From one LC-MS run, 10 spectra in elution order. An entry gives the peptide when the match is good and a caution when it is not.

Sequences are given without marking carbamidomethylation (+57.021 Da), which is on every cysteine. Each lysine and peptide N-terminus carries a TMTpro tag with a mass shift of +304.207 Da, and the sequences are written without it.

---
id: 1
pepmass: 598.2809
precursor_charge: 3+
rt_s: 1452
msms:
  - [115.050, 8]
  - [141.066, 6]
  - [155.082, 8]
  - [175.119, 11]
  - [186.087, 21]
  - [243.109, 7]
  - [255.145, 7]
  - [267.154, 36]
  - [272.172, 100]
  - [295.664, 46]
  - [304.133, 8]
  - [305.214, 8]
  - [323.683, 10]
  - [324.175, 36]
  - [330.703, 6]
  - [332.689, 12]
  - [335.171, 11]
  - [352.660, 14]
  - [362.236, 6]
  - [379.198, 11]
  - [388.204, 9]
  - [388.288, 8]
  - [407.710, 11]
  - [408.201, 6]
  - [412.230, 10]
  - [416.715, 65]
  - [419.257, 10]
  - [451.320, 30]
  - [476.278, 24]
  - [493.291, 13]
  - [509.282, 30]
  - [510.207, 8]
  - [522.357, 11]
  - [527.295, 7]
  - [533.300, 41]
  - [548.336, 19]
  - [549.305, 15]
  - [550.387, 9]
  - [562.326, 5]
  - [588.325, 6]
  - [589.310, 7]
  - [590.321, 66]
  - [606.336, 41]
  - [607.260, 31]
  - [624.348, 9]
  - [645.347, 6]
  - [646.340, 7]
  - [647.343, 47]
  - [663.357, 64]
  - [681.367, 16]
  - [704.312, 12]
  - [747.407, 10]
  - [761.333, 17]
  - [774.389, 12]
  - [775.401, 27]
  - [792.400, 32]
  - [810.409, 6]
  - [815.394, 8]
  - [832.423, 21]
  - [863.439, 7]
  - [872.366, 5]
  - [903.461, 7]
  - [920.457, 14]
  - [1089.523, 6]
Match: GGGGGGQGAEGPPGT(+79.97)PR, probability 99%
PTMs: phosphorylation on T15
Precursor error: -1.0 ppm
Cleavages seen: 15 of 16
Matched peaks: 175.119 = y1, 272.172 = y2, 510.207 = y4, 607.260 = y5, 304.133 = y5^2, 704.312 = y6, 352.660 = y6^2, 761.333 = y7, 362.236 = b1, 419.257 = b2, 476.278 = b3, 533.300 = b4, 590.321 = b5, 647.343 = b6, 775.401 = b7, 832.423 = b8, 903.461 = b9, 1089.523 = b11, 255.145 = y2-NH3, 412.230 = y4-H3PO4, 509.282 = y5-H3PO4, 606.336 = y6-H3PO4, 663.357 = y7-H3PO4, 792.400 = y8-H3PO4, 872.366 = y8-H2O, 863.439 = y9-H3PO4, 920.457 = y10-H3PO4, 815.394 = b8-NH3, 562.326 = a5, 747.407 = a7, 115.050 = GG internal, 155.082 = GP internal, 186.087 = GQ internal, 243.109 = GGQ internal, 305.214 = cleaved tag

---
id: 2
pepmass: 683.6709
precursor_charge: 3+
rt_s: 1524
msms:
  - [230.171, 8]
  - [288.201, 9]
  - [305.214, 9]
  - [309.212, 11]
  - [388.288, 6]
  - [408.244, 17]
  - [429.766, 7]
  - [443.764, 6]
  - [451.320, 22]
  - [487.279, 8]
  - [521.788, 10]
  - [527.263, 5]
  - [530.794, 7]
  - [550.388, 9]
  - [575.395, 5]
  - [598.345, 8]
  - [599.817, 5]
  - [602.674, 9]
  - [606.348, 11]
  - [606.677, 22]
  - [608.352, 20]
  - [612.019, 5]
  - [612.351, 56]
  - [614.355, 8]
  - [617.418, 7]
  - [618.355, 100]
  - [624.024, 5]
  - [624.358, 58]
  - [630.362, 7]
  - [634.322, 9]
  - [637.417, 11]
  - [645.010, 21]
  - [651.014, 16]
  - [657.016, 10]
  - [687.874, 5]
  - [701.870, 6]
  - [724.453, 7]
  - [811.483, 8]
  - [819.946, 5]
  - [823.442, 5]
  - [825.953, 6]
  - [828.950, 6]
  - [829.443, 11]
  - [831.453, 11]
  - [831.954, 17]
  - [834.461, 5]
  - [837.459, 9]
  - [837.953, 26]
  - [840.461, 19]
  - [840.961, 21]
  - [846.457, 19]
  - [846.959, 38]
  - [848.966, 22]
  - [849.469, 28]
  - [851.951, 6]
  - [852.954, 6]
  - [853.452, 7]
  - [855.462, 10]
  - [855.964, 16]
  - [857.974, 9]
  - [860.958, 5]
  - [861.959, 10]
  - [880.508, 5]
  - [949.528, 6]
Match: RRES(+79.97)ASSS(+79.97)SSVK, probability 45% or RRES(+79.97)ASS(+79.97)SSSVK, probability 25% or RRES(+79.97)AS(+79.97)SSSSVK, probability 20% or RRES(+79.97)ASSSS(+79.97)SVK, probability 10%
Matched peaks under the best match: 451.320 = y1, 550.388 = y2, 637.417 = y3, 724.453 = y4, 617.418 = b2, 309.212 = b2^2, 880.508 = y6-H3PO4, 408.244 = b4-H3PO4^2, 443.764 = b5-H3PO4^2, 487.279 = b6-H3PO4^2, 527.263 = b6-H2O^2, 530.794 = b7-H3PO4^2, 651.014 = precursor-H3PO4^3, 305.214 = cleaved tag

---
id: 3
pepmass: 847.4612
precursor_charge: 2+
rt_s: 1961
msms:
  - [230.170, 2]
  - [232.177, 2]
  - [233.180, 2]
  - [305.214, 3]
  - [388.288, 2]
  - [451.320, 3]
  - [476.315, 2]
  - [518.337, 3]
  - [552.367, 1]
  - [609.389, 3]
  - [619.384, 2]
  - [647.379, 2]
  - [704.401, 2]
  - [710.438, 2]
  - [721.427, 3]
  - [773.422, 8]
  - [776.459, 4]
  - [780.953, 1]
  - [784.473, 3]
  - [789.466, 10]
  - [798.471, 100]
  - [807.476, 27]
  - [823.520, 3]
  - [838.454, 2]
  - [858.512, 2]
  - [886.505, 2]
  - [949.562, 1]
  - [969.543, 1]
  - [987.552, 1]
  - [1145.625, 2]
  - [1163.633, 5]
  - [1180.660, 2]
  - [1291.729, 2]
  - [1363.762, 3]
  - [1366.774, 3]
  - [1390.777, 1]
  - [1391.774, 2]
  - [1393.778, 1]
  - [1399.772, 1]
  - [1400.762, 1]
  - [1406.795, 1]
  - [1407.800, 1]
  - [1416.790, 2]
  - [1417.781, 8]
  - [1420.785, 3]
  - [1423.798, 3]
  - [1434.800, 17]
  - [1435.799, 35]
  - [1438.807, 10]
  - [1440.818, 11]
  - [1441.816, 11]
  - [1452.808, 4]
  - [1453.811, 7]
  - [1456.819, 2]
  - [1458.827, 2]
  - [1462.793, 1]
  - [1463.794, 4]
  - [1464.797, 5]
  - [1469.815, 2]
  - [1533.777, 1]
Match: GREGS(+79.97)LTGTK, probability 99%
PTMs: phosphorylation on S5
Precursor error: +1.3 ppm
Cleavages seen: 8 of 9
Matched peaks: 451.320 = y1, 552.367 = y2, 609.389 = y3, 710.438 = y4, 823.520 = y5, 518.337 = b2, 647.379 = b3, 704.401 = b4, 949.562 = y7-H3PO4, 773.422 = b5-H3PO4, 886.505 = b6-H3PO4, 987.552 = b7-H3PO4, 1145.625 = b9-H3PO4, 619.384 = a3, 798.471 = precursor-H3PO4^2, 838.454 = precursor-H2O^2, 305.214 = cleaved tag

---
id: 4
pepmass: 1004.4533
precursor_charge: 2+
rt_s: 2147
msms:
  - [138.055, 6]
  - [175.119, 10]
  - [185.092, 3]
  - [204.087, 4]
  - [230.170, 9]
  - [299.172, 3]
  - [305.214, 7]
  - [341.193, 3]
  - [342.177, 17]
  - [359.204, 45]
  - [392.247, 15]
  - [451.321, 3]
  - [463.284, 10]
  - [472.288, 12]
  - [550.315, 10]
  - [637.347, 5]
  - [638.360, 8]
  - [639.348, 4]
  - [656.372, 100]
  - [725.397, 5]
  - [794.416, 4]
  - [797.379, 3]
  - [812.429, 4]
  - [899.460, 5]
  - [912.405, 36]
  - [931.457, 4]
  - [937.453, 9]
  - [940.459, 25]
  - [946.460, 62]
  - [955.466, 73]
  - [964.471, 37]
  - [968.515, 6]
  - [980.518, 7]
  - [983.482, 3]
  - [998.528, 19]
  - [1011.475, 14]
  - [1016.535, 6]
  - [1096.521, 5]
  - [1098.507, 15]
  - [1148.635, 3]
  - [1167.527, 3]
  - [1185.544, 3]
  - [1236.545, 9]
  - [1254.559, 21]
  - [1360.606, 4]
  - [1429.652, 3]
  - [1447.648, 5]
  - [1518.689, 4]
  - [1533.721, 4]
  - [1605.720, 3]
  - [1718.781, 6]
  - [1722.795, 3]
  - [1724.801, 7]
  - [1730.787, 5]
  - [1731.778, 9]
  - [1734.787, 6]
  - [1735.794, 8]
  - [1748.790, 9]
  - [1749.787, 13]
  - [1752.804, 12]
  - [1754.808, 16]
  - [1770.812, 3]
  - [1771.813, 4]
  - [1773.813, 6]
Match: SASSCDVSSS(+79.97)PSLPSR, probability 99%
PTMs: phosphorylation on S10
Precursor error: -1.0 ppm
Cleavages seen: 13 of 15
Matched peaks: 175.119 = y1, 359.204 = y3, 472.288 = y4, 656.372 = y6, 392.247 = b1, 463.284 = b2, 550.315 = b3, 637.347 = b4, 797.379 = b5, 912.405 = b6, 1011.475 = b7, 1098.507 = b8, 1185.544 = b9, 341.193 = y3-H2O, 342.177 = y3-NH3, 638.360 = y6-H2O, 639.348 = y6-NH3, 725.397 = y7-H3PO4, 812.429 = y8-H3PO4, 899.460 = y9-H3PO4, 998.528 = y10-H3PO4, 1360.606 = y13-H3PO4, 1447.648 = y14-H3PO4, 1518.689 = y15-H3PO4, 1167.527 = b9-H2O, 1254.559 = b10-H3PO4, 983.482 = a7, 955.466 = precursor-H3PO4^2, 185.092 = PS internal, 305.214 = cleaved tag

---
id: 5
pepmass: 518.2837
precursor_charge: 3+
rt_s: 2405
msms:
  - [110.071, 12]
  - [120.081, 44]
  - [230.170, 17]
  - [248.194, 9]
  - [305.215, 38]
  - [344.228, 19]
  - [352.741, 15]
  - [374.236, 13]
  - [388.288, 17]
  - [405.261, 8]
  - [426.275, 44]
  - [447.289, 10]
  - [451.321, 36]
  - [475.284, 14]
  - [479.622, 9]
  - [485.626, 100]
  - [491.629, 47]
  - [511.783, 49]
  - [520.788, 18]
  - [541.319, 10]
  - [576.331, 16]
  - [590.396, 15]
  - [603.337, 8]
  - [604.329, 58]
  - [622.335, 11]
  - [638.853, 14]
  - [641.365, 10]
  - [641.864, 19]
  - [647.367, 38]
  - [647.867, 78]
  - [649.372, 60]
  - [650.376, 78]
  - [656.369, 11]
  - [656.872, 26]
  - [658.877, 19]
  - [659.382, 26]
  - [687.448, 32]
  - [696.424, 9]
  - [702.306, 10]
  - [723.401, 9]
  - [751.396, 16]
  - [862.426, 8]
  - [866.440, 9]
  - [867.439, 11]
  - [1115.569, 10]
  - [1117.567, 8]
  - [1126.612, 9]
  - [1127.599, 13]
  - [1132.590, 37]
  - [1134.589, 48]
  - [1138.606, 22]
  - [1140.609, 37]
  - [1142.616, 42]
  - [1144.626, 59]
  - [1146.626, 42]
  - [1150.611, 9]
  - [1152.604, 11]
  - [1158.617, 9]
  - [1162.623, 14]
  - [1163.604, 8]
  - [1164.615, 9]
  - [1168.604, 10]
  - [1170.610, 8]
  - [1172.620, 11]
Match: S(+79.97)TEFPRK, probability 95%
PTMs: phosphorylation on S1
Precursor error: -0.9 ppm
Cleavages seen: 4 of 6
Matched peaks: 451.321 = y1, 352.741 = y3^2, 426.275 = y4^2, 541.319 = y6^2, 702.306 = b3, 590.396 = y2-NH3, 687.448 = y3-NH3, 344.228 = y3-NH3^2, 475.284 = b2-H3PO4, 604.329 = b3-H3PO4, 751.396 = b4-H3PO4, 485.626 = precursor-H3PO4^3, 120.081 = Imm-F, 305.215 = cleaved tag

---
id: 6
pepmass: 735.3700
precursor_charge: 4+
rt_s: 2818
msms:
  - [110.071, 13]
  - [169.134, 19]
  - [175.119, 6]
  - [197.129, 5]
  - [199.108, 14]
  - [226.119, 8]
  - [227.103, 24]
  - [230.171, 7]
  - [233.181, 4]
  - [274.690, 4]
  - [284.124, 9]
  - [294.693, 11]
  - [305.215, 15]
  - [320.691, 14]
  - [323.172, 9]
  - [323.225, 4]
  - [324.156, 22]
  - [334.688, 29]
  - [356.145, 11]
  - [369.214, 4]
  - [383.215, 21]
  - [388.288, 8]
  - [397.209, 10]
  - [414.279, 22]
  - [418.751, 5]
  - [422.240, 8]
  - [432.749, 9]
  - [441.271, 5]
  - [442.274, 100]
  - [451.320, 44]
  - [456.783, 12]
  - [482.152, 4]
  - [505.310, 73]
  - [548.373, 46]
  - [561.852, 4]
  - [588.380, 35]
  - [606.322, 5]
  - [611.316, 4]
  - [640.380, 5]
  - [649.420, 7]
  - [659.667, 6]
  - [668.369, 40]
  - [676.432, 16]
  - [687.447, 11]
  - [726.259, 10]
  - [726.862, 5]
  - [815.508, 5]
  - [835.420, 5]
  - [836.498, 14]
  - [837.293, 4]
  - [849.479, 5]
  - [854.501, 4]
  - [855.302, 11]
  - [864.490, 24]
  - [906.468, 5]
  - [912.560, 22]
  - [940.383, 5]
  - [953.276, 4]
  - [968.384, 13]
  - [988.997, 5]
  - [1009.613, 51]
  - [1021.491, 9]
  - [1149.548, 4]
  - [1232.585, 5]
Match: HPEPVPEEGS(+79.97)EDELPPQVHK, probability 99%
PTMs: phosphorylation on S10
Precursor error: +3.5 ppm
Cleavages seen: 11 of 19
Matched peaks: 451.320 = y1, 588.380 = y2, 294.693 = y2^2, 687.447 = y3, 815.508 = y4, 912.560 = y5, 456.783 = y5^2, 1009.613 = y6, 505.310 = y6^2, 561.852 = y7^2, 442.274 = b1, 668.369 = b3, 334.688 = b3^2, 383.215 = b4^2, 864.490 = b5, 432.749 = b5^2, 988.997 = y15-H3PO4^2, 414.279 = a1, 640.380 = a3, 836.498 = a5, 169.134 = PV-CO internal, 197.129 = PV internal, 199.108 = PE-CO internal, 226.119 = PQ internal, 227.103 = PE internal, 323.172 = PPQ internal, 324.156 = PEP internal, 356.145 = PEE internal, 422.240 = PPQV internal, 110.071 = Imm-H, 305.215 = cleaved tag

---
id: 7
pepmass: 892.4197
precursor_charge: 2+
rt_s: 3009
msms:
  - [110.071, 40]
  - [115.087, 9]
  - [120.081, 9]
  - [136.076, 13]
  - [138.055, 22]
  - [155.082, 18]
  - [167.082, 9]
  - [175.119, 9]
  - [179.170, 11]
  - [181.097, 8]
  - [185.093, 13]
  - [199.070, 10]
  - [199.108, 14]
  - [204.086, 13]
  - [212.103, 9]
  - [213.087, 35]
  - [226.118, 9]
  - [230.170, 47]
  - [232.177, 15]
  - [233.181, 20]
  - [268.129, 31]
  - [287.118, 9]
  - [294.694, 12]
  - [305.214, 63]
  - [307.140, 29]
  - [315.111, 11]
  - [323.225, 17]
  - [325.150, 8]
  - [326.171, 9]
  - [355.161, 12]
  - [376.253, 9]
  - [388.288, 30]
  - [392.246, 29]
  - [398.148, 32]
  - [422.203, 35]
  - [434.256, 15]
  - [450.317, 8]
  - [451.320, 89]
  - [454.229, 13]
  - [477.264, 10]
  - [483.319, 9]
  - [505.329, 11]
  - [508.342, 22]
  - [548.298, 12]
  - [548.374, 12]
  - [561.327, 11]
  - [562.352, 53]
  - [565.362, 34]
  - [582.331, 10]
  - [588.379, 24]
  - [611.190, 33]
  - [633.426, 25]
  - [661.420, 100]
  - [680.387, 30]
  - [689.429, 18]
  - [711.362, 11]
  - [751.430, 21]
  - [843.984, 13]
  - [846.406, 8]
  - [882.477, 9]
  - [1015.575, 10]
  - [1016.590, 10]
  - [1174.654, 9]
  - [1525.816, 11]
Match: SLGVPAGEASPGCT(+79.97)P, probability 50% or SLGVPAGEAS(+79.97)PGCTP, probability 45%
Matched peaks under the best match: 611.190 = y5, 392.246 = b1, 505.329 = b2, 562.352 = b3, 661.420 = b4, 1015.575 = b8, 199.108 = y2-H3PO4, 633.426 = a4, 305.214 = cleaved tag

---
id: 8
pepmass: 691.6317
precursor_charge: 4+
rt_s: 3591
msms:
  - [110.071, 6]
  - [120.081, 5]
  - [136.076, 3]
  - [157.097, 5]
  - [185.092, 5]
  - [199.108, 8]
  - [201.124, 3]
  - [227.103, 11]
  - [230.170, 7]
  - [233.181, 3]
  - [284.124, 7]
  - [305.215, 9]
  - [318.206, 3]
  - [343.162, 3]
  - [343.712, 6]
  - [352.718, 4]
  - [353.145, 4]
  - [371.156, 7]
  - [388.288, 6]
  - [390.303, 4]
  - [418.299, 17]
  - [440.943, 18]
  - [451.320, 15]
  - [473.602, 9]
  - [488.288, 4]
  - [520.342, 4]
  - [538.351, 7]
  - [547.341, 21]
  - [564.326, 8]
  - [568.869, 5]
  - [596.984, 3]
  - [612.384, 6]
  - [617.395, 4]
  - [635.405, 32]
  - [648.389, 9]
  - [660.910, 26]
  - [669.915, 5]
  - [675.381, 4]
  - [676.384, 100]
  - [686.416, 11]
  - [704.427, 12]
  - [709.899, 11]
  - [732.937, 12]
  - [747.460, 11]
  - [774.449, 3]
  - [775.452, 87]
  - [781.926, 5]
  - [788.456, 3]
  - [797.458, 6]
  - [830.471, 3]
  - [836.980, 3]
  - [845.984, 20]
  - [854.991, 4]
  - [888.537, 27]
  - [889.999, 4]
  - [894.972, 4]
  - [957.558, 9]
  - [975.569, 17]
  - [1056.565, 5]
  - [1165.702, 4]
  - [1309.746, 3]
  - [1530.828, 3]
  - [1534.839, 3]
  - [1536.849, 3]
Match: IEEVLSPEGSPSKS(+79.97)PSK, probability 99%
PTMs: phosphorylation on S14
Precursor error: +1.9 ppm
Cleavages seen: 11 of 16
Matched peaks: 451.320 = y1, 538.351 = y2, 635.405 = y3, 318.206 = y3^2, 709.899 = y7^2, 473.602 = y7^3, 781.926 = y9^2, 894.972 = y11^2, 596.984 = y11^3, 418.299 = b1, 547.341 = b2, 676.384 = b3, 775.452 = b4, 888.537 = b5, 975.569 = b6, 520.342 = y2-H2O, 617.395 = y3-H2O, 704.427 = y4-H3PO4, 352.718 = y4-H3PO4^2, 568.869 = y5-H3PO4^2, 612.384 = y6-H3PO4^2, 660.910 = y7-H3PO4^2, 732.937 = y9-H3PO4^2, 797.458 = y10-H3PO4^2, 845.984 = y11-H3PO4^2, 957.558 = b6-H2O, 390.303 = a1, 648.389 = a3, 747.460 = a4, 157.097 = SP-CO internal, 185.092 = SP internal, 199.108 = PE-CO internal, 201.124 = LS internal, 227.103 = PE internal, 284.124 = PEG internal, 371.156 = SPEG internal, 305.215 = cleaved tag

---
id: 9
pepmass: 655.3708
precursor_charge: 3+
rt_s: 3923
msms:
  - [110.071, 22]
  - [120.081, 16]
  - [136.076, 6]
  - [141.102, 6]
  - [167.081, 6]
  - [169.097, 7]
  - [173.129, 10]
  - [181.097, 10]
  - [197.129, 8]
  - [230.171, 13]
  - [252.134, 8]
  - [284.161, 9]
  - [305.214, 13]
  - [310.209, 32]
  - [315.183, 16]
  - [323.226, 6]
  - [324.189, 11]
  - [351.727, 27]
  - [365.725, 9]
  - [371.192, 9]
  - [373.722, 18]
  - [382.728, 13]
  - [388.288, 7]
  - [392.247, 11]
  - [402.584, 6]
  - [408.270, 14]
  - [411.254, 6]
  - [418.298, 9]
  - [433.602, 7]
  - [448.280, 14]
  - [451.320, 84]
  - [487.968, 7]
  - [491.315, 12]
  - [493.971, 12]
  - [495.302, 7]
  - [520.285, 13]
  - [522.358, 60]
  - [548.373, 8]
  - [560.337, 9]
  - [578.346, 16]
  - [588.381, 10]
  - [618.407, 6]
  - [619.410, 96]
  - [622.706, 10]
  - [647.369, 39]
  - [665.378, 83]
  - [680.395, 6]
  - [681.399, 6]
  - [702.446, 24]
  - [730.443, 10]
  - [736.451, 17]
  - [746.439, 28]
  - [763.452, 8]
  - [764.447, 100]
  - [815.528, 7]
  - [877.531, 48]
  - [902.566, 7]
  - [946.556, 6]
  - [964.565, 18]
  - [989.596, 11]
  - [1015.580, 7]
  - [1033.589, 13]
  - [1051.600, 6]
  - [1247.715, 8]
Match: SVSSVLSSLT(+79.97)PAK, probability 99%
PTMs: phosphorylation on T10
Precursor error: +0.9 ppm
Cleavages seen: 11 of 12
Matched peaks: 451.320 = y1, 522.358 = y2, 619.410 = y3, 310.209 = y3^2, 392.247 = b1, 491.315 = b2, 578.346 = b3, 665.378 = b4, 764.447 = b5, 877.531 = b6, 964.565 = b7, 1051.600 = b8, 702.446 = y4-H3PO4, 351.727 = y4-H3PO4^2, 815.528 = y5-H3PO4, 408.270 = y5-H3PO4^2, 902.566 = y6-H3PO4, 989.596 = y7-H3PO4, 495.302 = y7-H3PO4^2, 560.337 = b3-H2O, 647.369 = b4-H2O, 746.439 = b5-H2O, 946.556 = b7-H2O, 1033.589 = b8-H2O, 1247.715 = b10-H3PO4, 736.451 = a5, 622.706 = precursor-H3PO4^3, 141.102 = PA-CO internal, 169.097 = PA internal, 305.214 = cleaved tag

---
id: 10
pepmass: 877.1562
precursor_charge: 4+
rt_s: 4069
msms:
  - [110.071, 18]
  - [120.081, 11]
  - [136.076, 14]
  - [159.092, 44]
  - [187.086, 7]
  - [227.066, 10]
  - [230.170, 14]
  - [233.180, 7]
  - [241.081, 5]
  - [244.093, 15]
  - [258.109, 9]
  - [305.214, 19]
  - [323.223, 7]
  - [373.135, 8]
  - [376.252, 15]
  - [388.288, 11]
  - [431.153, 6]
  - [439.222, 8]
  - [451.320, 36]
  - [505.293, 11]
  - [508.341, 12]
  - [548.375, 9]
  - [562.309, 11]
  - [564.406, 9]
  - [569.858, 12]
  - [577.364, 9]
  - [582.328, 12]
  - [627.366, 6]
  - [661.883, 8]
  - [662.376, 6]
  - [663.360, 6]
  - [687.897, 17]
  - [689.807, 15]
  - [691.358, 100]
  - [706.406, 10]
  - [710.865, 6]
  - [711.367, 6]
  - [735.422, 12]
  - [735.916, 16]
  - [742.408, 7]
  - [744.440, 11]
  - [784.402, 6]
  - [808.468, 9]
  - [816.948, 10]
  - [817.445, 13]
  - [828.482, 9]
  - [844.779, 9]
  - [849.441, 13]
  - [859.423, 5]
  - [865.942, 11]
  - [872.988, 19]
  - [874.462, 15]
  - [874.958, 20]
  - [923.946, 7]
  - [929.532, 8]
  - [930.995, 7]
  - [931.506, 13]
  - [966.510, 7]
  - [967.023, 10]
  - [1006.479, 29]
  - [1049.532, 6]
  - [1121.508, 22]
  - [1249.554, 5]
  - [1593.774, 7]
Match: AEGEWEDQEALDYFS(+79.97)DKES(+79.97)GK, probability 98%
PTMs: phosphorylation on S15 and phosphorylation on S19
Precursor error: +3.5 ppm
Cleavages seen: 8 of 20
Matched peaks: 451.320 = y1, 508.341 = y2, 376.252 = b1, 505.293 = b2, 691.358 = b4, 1006.479 = b6, 1121.508 = b7, 1249.554 = b8, 577.364 = y3-H3PO4, 706.406 = y4-H3PO4, 569.858 = y5-H3PO4^2, 627.366 = y6-H3PO4^2, 710.865 = y7-H3PO4^2, 784.402 = y8-H3PO4^2, 865.942 = y9-H3PO4^2, 859.423 = b5-H2O, 663.360 = a4, 244.093 = DQ internal, 258.109 = QE internal, 373.135 = EDQ internal, 431.153 = WED internal, 120.081 = Imm-F, 136.076 = Imm-Y, 159.092 = Imm-W, 305.214 = cleaved tag, 711.367 = y7-H3PO4^2 M+1

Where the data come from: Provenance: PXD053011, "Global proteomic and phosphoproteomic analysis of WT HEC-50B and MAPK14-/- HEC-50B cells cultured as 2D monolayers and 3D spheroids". Sample organism: Homo sapiens. Sample details: strain: HEC-50B; material: cells; time: 12 days culture; extract: phosphopeptides (Fe-NTA enrichment); mixed conditions: wild type and MAPK14 knockout, 2D monolayer and 3D spheroid; fraction: 4. Proteolysis: trypsin. Instrument used: Orbitrap Exploris 480. Fragmentation used: HCD.